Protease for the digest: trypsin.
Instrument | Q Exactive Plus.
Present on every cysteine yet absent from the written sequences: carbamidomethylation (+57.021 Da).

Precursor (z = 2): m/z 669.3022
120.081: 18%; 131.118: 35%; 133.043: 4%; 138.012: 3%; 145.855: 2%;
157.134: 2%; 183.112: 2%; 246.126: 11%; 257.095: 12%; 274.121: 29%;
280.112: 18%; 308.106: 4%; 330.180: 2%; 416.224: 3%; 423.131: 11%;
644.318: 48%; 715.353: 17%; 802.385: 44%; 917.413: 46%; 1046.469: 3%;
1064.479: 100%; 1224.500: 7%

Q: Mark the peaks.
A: 120.081 -> imm F, 133.043 -> imm C(cam), 246.126 -> a(2), 274.121 -> b(2), 280.112 -> int(CF-CO), 308.106 -> int(CF), 416.224 -> y(4), 423.131 -> int(CFD), 644.318 -> y(6), 715.353 -> y(7), 802.385 -> y(8), 917.413 -> y(9), 1046.469 -> y(10)-H2O, 1064.479 -> y(10), 1224.500 -> y(11)

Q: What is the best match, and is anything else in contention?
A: ICFDSAPMSGPR (very strong, 99%)

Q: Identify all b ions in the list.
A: b2.

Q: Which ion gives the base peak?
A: The ion y(10) accounts for m/z 1064.479: the last 10 residues (FDSAPMSGPR), charge 1+.